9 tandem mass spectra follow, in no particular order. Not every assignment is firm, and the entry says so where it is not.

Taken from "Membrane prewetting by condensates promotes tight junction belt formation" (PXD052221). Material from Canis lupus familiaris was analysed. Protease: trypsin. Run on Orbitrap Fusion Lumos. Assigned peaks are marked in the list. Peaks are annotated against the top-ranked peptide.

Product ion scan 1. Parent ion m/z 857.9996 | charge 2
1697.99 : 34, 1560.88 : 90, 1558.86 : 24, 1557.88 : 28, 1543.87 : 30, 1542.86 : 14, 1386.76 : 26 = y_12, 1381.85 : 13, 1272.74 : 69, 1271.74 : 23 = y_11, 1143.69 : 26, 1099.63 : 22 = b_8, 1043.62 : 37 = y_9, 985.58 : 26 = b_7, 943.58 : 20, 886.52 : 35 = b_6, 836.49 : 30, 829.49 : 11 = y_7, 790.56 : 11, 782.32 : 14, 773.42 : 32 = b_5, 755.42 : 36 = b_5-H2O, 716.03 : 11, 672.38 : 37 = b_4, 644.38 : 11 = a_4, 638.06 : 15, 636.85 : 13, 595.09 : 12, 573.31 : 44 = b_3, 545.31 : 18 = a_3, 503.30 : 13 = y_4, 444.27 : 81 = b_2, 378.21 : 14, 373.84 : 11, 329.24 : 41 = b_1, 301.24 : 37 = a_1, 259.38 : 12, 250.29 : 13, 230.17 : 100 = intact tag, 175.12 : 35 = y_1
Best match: [+229.1629]-VDEVTIVNILTNR [0.99]
Chemical formula: C72[13C]4H132N19[15N]O24
Precursor error: +1.1 ppm
Termini: one end was not made by the enzyme

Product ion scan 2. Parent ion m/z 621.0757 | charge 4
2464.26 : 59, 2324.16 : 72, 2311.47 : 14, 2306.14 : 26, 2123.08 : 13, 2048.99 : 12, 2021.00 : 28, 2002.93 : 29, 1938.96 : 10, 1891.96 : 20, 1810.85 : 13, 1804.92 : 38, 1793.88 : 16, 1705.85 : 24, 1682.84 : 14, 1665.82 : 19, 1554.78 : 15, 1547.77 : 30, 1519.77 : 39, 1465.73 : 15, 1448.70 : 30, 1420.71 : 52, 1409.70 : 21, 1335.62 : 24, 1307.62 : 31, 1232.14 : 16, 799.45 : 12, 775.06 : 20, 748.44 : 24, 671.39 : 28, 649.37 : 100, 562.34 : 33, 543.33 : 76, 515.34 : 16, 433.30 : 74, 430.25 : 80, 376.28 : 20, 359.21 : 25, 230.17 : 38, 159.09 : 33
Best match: unassigned

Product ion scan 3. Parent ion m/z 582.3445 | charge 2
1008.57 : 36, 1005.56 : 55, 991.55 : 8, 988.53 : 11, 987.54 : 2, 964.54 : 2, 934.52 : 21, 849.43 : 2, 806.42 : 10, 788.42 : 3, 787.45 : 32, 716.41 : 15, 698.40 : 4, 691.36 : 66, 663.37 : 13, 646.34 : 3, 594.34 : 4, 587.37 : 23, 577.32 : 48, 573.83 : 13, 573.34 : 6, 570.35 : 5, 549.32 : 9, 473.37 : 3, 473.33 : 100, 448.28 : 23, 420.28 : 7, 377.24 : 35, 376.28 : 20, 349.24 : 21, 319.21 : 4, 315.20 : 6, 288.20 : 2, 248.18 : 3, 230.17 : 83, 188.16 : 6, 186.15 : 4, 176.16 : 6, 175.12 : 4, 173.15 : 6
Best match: unknown

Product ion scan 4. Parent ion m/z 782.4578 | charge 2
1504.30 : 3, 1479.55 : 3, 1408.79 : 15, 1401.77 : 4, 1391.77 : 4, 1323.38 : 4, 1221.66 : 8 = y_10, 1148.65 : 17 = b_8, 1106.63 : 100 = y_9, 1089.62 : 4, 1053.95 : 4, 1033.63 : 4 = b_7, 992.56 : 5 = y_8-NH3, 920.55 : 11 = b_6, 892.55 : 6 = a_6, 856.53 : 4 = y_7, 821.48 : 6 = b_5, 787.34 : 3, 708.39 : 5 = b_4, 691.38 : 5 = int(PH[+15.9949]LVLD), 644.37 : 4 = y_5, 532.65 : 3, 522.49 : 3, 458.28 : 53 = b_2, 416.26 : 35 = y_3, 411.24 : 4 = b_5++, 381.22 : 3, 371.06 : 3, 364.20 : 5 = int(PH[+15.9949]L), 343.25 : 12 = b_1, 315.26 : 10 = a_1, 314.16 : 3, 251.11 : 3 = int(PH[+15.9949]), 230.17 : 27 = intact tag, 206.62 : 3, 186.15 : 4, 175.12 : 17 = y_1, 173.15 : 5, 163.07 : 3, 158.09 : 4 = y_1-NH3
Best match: [+229.1629]-LDPH[+15.9949]LVLDQLR [0.60] / [+229.1629]-LDP[+15.9949]HLVLDQLR [0.15]

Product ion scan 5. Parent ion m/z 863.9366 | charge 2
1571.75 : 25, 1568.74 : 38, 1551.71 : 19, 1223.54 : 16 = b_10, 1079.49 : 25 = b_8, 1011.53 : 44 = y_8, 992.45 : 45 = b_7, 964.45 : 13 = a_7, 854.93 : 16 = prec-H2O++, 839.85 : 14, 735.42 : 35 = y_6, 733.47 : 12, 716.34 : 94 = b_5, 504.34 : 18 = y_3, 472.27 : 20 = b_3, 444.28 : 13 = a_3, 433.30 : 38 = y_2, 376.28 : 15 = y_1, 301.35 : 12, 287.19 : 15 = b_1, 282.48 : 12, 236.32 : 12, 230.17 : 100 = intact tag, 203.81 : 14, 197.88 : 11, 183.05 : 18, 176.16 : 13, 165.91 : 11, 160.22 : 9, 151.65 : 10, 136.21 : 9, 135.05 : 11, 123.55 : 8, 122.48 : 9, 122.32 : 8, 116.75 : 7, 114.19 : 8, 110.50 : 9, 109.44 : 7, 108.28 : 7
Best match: [+229.1629]-GGQEDFESSGAGK[+229.1629] [0.99]
Chemical formula: C67[13C]8H117N17[15N]2O27
Precursor error: +0.6 ppm
Termini: one end was not made by the enzyme

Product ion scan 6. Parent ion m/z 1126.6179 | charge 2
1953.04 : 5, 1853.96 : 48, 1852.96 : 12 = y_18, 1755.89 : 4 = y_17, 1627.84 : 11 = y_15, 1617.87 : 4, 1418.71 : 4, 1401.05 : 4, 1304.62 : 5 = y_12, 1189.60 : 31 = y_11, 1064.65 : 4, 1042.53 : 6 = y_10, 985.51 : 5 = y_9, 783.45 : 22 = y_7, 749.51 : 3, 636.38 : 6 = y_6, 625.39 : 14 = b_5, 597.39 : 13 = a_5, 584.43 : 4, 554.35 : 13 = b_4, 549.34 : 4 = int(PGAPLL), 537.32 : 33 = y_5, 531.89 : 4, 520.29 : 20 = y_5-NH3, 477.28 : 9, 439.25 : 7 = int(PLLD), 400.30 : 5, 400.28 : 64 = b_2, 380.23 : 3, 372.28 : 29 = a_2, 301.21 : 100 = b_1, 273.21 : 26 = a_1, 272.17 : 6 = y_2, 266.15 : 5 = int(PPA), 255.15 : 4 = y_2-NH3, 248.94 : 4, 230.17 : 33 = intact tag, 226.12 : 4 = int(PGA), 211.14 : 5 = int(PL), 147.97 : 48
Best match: [+229.1629]-AVPGAPLLDFGSDFVPPAPR [0.99]
Chemical formula: C103[13C]4H163N24[15N]O28
Precursor error: +0.4 ppm
Termini: one end was not made by the enzyme

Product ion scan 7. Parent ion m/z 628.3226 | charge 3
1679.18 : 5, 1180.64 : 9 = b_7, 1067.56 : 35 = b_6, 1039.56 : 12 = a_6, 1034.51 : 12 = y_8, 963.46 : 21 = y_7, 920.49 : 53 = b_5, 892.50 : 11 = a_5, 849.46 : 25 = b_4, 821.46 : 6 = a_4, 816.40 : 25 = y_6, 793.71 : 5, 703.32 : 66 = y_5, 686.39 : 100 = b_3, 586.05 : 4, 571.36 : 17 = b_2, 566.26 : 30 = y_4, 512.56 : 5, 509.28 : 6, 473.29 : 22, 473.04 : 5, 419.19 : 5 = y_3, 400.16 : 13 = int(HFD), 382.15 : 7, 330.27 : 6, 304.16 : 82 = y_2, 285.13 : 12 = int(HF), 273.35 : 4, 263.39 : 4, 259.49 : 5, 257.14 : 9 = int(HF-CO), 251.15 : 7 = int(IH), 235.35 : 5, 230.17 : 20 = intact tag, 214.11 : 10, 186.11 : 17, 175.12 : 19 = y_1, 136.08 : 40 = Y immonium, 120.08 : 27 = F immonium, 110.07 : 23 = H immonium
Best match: [+229.1629]-LK[+100.0160]DYAFIHFDER [0.90]
Chemical formula: C85[13C]4H128N19[15N]O25
Precursor error: -0.2 ppm

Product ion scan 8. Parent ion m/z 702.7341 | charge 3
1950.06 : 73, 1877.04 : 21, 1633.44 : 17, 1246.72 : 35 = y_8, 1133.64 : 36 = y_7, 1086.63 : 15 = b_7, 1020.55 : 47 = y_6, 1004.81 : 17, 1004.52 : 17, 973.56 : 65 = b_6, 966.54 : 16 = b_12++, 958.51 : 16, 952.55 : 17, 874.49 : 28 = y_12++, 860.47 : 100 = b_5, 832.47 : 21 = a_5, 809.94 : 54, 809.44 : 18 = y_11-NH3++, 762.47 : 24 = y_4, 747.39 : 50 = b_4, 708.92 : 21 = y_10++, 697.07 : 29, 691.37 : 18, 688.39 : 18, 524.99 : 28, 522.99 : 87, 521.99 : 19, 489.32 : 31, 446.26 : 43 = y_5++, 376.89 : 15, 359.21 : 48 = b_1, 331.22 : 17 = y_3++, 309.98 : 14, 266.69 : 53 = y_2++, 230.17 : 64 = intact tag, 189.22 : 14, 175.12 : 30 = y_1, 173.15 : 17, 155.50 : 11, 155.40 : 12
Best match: [+229.1629]-ELW[+31.9898]GLLIEETEK[+229.1629]R [0.90]
Chemical formula: C89[13C]8H158N20[15N]2O29
Precursor error: +1.4 ppm

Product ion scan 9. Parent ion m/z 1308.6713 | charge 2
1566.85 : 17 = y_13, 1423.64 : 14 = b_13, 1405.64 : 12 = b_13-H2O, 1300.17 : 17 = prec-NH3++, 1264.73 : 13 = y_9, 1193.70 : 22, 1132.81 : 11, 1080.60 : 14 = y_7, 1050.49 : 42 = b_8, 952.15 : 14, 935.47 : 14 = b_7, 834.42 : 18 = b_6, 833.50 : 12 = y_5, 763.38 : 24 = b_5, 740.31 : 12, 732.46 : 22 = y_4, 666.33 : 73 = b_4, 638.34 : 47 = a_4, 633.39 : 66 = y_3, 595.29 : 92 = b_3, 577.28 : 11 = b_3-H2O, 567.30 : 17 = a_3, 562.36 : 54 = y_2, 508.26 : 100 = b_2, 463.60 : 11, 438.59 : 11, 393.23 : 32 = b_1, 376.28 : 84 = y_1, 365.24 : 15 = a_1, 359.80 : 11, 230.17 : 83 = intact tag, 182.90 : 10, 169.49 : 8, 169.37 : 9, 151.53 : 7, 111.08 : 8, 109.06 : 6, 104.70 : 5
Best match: [+229.1629]-YDSAPATDGSGTALGW[+3.9949]TVAWK[+229.1629] [0.85]
Chemical formula: C112[13C]8H180N26[15N]2O37
Precursor error: +0.3 ppm